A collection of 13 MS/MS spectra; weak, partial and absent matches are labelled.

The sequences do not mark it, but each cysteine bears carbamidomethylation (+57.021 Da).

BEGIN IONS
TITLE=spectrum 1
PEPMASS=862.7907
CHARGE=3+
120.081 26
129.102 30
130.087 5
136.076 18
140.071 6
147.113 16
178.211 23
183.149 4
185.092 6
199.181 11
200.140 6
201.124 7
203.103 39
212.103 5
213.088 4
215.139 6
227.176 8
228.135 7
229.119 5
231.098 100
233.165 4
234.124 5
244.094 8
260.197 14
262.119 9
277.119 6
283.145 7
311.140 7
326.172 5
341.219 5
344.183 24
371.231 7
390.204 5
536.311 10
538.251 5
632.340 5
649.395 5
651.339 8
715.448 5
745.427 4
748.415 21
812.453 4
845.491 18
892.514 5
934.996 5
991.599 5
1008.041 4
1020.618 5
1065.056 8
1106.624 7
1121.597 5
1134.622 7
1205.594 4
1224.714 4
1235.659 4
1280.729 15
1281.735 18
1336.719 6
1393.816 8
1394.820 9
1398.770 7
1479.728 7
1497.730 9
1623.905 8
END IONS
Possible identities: unknown
Precursor neutral mass: 2585.350 Da

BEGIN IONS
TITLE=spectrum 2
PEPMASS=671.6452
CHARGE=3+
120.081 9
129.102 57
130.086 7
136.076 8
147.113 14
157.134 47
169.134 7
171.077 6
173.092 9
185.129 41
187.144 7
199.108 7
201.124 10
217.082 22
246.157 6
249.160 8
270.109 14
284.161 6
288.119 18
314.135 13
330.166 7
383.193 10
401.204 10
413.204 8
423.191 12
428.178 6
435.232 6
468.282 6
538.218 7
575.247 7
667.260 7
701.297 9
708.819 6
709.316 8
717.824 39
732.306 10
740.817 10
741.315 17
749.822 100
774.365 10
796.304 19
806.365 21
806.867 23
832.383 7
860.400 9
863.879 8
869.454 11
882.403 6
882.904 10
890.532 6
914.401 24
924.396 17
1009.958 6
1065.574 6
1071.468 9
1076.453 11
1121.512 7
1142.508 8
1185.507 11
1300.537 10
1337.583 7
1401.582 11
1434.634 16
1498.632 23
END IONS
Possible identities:
1) LATDLPTDNFKEEDM[Oxidation]EK with an M+1 precursor, probability 99%
Monoisotopic mass: 2010.9092 Da | Precursor neutral mass: 2011.914 Da (M+1 peak)
Assigned peaks: 147.113 -> y1 +K, 423.191 -> y3 +M[Oxidation]E, 538.218 -> y4 +D, 667.260 -> y5 +E, 796.304 -> y6 +E, 924.396 -> y7 +K, 1071.468 -> y8 +F, 1185.507 -> y9 +N, 1300.537 -> y10 +D, 1401.582 -> y11 +T, 701.297 -> y11++, 1498.632 -> y12 +P, 749.822 -> y12++, 806.365 -> y13++ +L, 863.879 -> y14++ +D, 914.401 -> y15++ +T, 185.129 -> b2 +LA, 401.204 -> b4 +TD, 129.102 -> y1-H2O, 130.086 -> y1-NH3, 732.306 -> y6-CH4SO, 860.400 -> y7-CH4SO, 1121.512 -> y9-CH4SO, 1337.583 -> y11-CH4SO, 1434.634 -> y12-CH4SO, 717.824 -> y12-CH4SO++, 740.817 -> y12-H2O++, 741.315 -> y12-NH3++, 774.365 -> y13-CH4SO++, 882.403 -> y15-CH4SO++, 383.193 -> b4-H2O, 157.134 -> a2, 173.092 -> internal AT, 199.108 -> internal PT, 217.082 -> internal TD, 270.109 -> internal ATD-H2O, 288.119 -> internal ATD, 314.135 -> internal PTD, 330.166 -> internal TDL, 428.178 -> internal PTDN, 575.247 -> internal PTDNF, 120.081 -> F immonium, 806.867 -> y13++ iso1, 882.904 -> y15-CH4SO++ iso1

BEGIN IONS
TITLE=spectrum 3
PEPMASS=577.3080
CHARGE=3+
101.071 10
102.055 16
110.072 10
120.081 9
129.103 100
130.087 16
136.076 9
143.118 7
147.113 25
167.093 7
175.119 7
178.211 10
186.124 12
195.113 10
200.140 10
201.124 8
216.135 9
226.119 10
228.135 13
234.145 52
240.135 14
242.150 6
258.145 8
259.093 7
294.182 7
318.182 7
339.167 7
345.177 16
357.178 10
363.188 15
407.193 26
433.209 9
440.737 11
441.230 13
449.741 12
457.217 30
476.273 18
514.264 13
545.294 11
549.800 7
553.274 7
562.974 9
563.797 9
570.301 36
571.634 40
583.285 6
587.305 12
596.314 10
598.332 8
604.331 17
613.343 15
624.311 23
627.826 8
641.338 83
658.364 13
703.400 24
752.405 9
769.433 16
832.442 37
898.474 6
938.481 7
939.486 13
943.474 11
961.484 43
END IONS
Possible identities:
1) [Acetyl]-RQ[Deamidated]ELAKEEVQIESK, probability 90%
Monoisotopic mass: 1728.8894 Da | Precursor neutral mass: 1728.902 Da
Assigned peaks: 147.113 -> y1 +K, 234.145 -> y2 +S, 363.188 -> y3 +E, 476.273 -> y4 +I, 604.331 -> y5 +Q, 703.400 -> y6 +V, 832.442 -> y7 +E, 961.484 -> y8 +E, 545.294 -> y9++ +K, 457.217 -> b3 +[Acetyl]-RQ[Deamidated]E, 570.301 -> b4 +L, 641.338 -> b5 +A, 769.433 -> b6 +K, 898.474 -> b7 +E, 449.741 -> b7++, 514.264 -> b8++ +E, 563.797 -> b9++ +V, 627.826 -> b10++ +Q, 129.103 -> y1-H2O, 130.087 -> y1-NH3, 216.135 -> y2-H2O, 345.177 -> y3-H2O, 587.305 -> y5-NH3, 943.474 -> y8-H2O, 553.274 -> b4-NH3, 624.311 -> b5-NH3, 752.405 -> b6-NH3, 440.737 -> b7-H2O++, 441.230 -> b7-NH3++, 613.343 -> a5, 571.634 -> parent-NH3+++, 200.140 -> internal AK, 228.135 -> internal VQ, 240.135 -> internal KE-H2O, 242.150 -> internal QI, 258.145 -> internal KE, 259.093 -> internal Q[Deamidated]E, 339.167 -> internal EVQ-H2O, 357.178 -> internal EVQ, 101.071 -> Q immonium, 102.055 -> E immonium

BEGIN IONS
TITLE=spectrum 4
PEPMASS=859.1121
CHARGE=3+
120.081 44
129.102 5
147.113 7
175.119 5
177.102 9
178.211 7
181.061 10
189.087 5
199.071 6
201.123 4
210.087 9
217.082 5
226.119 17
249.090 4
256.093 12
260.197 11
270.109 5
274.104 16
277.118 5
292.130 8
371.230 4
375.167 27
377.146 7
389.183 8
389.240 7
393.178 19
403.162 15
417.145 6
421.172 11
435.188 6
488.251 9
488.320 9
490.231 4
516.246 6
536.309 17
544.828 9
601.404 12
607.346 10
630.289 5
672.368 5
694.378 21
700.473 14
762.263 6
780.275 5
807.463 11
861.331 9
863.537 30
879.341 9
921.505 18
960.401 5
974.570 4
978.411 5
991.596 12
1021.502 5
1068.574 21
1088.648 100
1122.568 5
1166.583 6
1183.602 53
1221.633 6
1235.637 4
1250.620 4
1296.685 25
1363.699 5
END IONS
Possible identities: unknown
Precursor neutral mass: 2574.314 Da

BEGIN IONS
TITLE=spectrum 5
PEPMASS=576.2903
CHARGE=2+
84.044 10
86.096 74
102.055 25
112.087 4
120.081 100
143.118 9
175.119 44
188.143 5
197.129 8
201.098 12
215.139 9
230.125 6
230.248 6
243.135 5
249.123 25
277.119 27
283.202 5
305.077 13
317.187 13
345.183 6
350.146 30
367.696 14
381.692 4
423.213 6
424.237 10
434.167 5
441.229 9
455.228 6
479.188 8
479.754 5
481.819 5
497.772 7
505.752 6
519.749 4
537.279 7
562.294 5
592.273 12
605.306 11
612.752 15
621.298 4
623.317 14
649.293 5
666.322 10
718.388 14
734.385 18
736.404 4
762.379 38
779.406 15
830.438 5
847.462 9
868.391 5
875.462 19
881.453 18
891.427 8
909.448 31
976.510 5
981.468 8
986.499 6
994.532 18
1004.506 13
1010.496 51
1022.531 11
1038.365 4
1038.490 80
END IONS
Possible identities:
1) IEFLSTNGN[Deamidated]R, probability 55%
2) IEFLSTN[Deamidated]GNR, probability 45%
The doubt is over which residue is modified.
Precursor neutral mass: 1150.566 Da
Assigned peaks under the best match: 175.119 -> y1 +R, 649.293 -> y6, 762.379 -> y7 +L, 381.692 -> y7++, 909.448 -> y8 +F, 455.228 -> y8++, 1038.490 -> y9 +E, 519.749 -> y9++, 243.135 -> b2 +IE, 215.139 -> a2, 249.123 -> internal EF-CO, 277.119 -> internal EF, 84.044 -> E-H2O immonium, 86.096 -> L/I immonium, 102.055 -> E immonium, 112.087 -> R-NH3 immonium, 120.081 -> F immonium

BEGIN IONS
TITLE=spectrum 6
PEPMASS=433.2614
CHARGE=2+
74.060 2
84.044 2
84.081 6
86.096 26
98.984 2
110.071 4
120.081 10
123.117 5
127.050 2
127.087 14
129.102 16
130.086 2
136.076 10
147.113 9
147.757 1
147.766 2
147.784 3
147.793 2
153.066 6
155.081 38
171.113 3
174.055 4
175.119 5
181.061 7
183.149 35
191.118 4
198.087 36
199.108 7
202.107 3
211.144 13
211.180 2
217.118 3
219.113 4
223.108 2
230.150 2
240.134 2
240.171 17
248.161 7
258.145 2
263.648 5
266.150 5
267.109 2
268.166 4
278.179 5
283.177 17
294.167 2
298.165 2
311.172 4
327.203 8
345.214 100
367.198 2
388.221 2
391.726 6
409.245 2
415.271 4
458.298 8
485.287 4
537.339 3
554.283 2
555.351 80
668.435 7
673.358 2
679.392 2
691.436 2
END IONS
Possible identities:
1) [Acetyl]-GPIPLPTK with an M+1 precursor, probability 90%
Monoisotopic mass: 863.5117 Da | Precursor neutral mass: 864.508 Da (M+1 peak)
Assigned peaks: 147.113 -> y1 +K, 248.161 -> y2 +T, 345.214 -> y3 +P, 458.298 -> y4 +L, 555.351 -> y5 +P, 278.179 -> y5++, 668.435 -> y6 +I, 129.102 -> y1-H2O, 130.086 -> y1-NH3, 230.150 -> y2-H2O, 327.203 -> y3-H2O, 537.339 -> y5-H2O, 171.113 -> internal PT-CO, 183.149 -> internal PI-CO, 199.108 -> internal PT, 211.144 -> internal PI, 409.245 -> internal PLPT, 74.060 -> T immonium, 84.081 -> K-NH3 immonium, 86.096 -> L/I immonium

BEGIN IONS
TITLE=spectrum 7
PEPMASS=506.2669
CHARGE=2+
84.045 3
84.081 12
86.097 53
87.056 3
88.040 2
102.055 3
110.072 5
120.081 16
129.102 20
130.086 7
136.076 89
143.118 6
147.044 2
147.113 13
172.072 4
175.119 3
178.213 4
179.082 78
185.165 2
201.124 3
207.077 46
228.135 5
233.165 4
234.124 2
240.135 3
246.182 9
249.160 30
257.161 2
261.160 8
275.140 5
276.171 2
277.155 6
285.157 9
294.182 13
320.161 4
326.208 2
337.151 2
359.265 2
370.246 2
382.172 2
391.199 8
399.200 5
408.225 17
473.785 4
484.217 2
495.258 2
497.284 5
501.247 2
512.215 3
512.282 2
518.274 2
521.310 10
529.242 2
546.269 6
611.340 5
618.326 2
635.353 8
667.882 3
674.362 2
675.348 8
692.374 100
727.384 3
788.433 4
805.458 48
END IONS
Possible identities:
1) [Acetyl]-YLGNLNFK with an M+1 precursor, probability 90%
Monoisotopic mass: 1009.5233 Da | Precursor neutral mass: 1010.519 Da (M+1 peak)
Assigned peaks: 147.113 -> y1 +K, 294.182 -> y2 +F, 408.225 -> y3 +N, 521.310 -> y4 +L, 261.160 -> y4++, 635.353 -> y5 +N, 692.374 -> y6 +G, 805.458 -> y7 +L, 129.102 -> y1-H2O, 130.086 -> y1-NH3, 276.171 -> y2-H2O, 277.155 -> y2-NH3, 391.199 -> y3-NH3, 618.326 -> y5-NH3, 675.348 -> y6-NH3, 788.433 -> y7-NH3, 172.072 -> internal GN, 228.135 -> internal NL, 285.157 -> internal LGN, 399.200 -> internal GNLN, 84.081 -> K-NH3 immonium, 86.097 -> L/I immonium, 87.056 -> N immonium, 120.081 -> F immonium, 136.076 -> Y immonium

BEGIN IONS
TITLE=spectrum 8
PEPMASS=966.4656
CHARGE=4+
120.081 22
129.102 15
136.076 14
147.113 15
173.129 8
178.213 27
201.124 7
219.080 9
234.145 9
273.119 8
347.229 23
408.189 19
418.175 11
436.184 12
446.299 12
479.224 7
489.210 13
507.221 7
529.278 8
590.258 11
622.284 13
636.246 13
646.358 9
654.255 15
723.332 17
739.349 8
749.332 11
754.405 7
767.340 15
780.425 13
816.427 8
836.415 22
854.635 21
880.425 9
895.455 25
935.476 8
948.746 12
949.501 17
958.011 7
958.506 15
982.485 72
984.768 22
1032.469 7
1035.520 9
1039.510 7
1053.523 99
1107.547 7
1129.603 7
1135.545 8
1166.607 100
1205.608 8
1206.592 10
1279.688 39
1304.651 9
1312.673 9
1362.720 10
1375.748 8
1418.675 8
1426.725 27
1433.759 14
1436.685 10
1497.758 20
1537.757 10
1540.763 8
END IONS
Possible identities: unidentified
Precursor neutral mass: 3861.833 Da

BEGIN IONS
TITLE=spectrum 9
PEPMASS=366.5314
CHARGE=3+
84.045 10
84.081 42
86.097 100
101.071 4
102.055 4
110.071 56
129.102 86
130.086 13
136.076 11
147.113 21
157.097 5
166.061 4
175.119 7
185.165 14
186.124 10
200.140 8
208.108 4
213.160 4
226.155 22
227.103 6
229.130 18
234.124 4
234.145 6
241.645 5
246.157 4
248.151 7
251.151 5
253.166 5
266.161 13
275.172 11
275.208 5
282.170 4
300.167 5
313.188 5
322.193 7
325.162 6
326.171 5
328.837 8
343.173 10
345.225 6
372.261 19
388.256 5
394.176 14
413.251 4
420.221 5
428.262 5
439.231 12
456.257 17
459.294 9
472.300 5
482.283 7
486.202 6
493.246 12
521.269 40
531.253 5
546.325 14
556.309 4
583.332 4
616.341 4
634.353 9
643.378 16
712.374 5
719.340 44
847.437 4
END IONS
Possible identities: no reliable match
Precursor neutral mass: 1096.572 Da

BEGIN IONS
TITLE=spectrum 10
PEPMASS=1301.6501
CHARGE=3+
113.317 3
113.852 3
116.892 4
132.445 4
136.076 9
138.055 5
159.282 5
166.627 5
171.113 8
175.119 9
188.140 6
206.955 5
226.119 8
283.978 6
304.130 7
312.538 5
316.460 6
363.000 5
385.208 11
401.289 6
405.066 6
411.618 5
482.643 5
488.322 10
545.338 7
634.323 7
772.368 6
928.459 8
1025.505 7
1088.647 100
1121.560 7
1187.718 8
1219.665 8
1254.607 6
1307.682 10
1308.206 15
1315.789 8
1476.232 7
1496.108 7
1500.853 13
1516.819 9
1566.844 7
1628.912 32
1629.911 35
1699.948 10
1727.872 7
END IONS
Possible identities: no reliable match
Precursor neutral mass: 3901.928 Da

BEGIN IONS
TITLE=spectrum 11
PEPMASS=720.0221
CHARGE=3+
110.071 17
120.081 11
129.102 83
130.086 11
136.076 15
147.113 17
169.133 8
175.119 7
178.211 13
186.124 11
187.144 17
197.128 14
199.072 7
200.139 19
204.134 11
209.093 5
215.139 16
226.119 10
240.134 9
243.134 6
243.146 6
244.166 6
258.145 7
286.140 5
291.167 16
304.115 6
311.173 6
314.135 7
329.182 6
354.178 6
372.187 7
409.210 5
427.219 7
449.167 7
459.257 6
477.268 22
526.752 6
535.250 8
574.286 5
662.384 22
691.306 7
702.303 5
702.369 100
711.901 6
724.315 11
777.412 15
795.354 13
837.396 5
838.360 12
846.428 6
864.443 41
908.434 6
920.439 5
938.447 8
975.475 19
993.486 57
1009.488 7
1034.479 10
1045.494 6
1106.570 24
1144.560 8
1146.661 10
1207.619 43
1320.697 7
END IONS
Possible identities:
1) [Acetyl]-AKEYSSEITIESDGKSVSGK with an M+1 precursor, probability 99%
Monoisotopic mass: 2156.0485 Da | Precursor neutral mass: 2157.044 Da (M+1 peak)
Assigned peaks: 147.113 -> y1 +K, 204.134 -> y2 +G, 291.167 -> y3 +S, 477.268 -> y5 +SV, 662.384 -> y7 +GK, 777.412 -> y8 +D, 864.443 -> y9 +S, 993.486 -> y10 +E, 1106.570 -> y11 +I, 1207.619 -> y12 +T, 1320.697 -> y13 +I, 129.102 -> y1-H2O, 130.086 -> y1-NH3, 186.124 -> y2-H2O, 459.257 -> y5-H2O, 846.428 -> y9-H2O, 975.475 -> y10-H2O, 187.144 -> internal IT-CO, 197.128 -> internal IT-H2O, 215.139 -> internal IT, 240.134 -> internal KE-H2O, 243.134 -> internal EI, 258.145 -> internal KE, 304.115 -> internal SSE, 136.076 -> Y immonium

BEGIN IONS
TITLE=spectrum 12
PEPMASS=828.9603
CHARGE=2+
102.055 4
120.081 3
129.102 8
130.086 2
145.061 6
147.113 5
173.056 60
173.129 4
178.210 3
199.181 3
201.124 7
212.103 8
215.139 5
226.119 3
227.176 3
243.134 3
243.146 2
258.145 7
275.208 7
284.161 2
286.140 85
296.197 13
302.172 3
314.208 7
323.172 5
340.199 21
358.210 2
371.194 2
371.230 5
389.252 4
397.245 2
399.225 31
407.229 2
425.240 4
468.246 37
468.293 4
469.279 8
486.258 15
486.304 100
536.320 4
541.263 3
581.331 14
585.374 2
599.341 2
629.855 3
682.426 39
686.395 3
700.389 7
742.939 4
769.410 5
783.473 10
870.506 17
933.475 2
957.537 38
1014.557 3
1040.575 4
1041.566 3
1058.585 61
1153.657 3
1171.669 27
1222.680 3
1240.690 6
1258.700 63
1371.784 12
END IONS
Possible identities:
1) [Acetyl]-ELLSLTSSTPVPNKK with an M+1 precursor, probability 90%
Monoisotopic mass: 1654.9142 Da | Precursor neutral mass: 1655.906 Da (M+1 peak)
Assigned peaks: 147.113 -> y1 +K, 275.208 -> y2 +K, 389.252 -> y3 +N, 486.304 -> y4 +P, 585.374 -> y5 +V, 682.426 -> y6 +P, 783.473 -> y7 +T, 870.506 -> y8 +S, 957.537 -> y9 +S, 1058.585 -> y10 +T, 1171.669 -> y11 +L, 1258.700 -> y12 +S, 629.855 -> y12++, 1371.784 -> y13 +L, 686.395 -> y13++, 742.939 -> y14++ +L, 129.102 -> y1-H2O, 130.086 -> y1-NH3, 468.293 -> y4-H2O, 469.279 -> y4-NH3, 1040.575 -> y10-H2O, 1041.566 -> y10-NH3, 1153.657 -> y11-H2O, 1240.690 -> y12-H2O, 173.129 -> internal LS-CO, 199.181 -> internal LL-CO, 201.124 -> internal LS, 212.103 -> internal PN, 215.139 -> internal LT, 227.176 -> internal LL, 243.146 -> internal NK, 284.161 -> internal SLT-H2O, 286.140 -> internal STP, 296.197 -> internal LLS-H2O, 302.172 -> internal SLT, 314.208 -> internal LLS, 340.199 -> internal PNK, 536.320 -> internal PVPNK, 102.055 -> E immonium

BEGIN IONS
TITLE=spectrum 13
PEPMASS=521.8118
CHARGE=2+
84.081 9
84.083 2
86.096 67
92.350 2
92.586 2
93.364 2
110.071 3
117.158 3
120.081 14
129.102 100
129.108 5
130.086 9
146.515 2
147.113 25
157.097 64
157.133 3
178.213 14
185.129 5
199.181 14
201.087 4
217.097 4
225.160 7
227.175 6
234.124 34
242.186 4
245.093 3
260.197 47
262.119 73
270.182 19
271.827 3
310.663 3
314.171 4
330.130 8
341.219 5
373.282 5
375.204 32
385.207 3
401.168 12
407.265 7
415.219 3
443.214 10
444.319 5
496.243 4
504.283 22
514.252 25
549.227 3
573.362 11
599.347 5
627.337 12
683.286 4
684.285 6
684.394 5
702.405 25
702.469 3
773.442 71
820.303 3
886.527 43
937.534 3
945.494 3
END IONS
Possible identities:
1) [Acetyl]-ILAEEALIK with an M+1 precursor, probability 90%
Monoisotopic mass: 1040.6118 Da | Precursor neutral mass: 1041.609 Da (M+1 peak)
Assigned peaks: 147.113 -> y1 +K, 260.197 -> y2 +I, 373.282 -> y3 +L, 444.319 -> y4 +A, 573.362 -> y5 +E, 702.405 -> y6 +E, 773.442 -> y7 +A, 886.527 -> y8 +L, 129.102 -> y1-H2O, 130.086 -> y1-NH3, 242.186 -> y2-H2O, 684.394 -> y6-H2O, 314.171 -> internal LAE, 330.130 -> internal AEE, 401.168 -> internal AEEA, 443.214 -> internal LAEE, 84.081 -> K-NH3 immonium, 86.096 -> L/I immonium

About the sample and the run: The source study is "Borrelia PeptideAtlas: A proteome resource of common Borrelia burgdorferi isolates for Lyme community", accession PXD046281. Species sampled: Borreliella burgdorferi. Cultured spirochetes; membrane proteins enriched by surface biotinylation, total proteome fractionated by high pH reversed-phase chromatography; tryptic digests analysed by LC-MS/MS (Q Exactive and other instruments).